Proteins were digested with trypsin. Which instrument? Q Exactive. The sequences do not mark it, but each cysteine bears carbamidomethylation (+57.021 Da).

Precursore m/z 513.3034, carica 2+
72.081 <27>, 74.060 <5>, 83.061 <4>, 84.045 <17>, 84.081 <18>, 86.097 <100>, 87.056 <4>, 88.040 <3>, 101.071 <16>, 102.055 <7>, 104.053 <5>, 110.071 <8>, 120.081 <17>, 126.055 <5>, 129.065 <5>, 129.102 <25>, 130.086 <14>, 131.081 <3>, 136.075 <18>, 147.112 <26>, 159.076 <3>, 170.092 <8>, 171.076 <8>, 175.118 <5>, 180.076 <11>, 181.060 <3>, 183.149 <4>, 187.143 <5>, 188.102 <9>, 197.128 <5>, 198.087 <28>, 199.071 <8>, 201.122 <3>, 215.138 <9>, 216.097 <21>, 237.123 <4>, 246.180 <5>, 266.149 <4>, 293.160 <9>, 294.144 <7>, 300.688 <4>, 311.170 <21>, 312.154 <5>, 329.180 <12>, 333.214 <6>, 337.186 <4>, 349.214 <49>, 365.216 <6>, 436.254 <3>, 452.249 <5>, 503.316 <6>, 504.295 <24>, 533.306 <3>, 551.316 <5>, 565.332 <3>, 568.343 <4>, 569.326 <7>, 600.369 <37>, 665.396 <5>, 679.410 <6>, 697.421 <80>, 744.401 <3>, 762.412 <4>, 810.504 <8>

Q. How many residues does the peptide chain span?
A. 10 residues long.

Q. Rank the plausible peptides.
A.
1) QSLPPGLSVK 0.99

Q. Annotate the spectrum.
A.
72.081: immonium V
84.045: immonium Q-NH3
84.081: immonium K-NH3
86.097: immonium L/I
101.071: a1
129.102: y1-H2O
130.086: y1-NH3
147.112: y1
188.102: a2
198.087: b2-H2O
199.071: b2-NH3
201.122: internal-SL
216.097: b2
246.180: y2
300.688: y6++
311.170: b3-H2O
312.154: b3-NH3
329.180: b3
333.214: y3
349.214: y7++
365.216: internal-LPPG
452.249: internal-PPGLS
503.316: y5
504.295: parent-H2O++
551.316: internal-PPGLSV
600.369: y6
679.410: y7-H2O
697.421: y7
762.412: b8-H2O
810.504: y8

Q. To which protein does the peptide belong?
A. Large ribosomal subunit protein eL38 (RPL38, A0A671WSG5), residues 58 to 67; it is shared, with other genes numbering 1.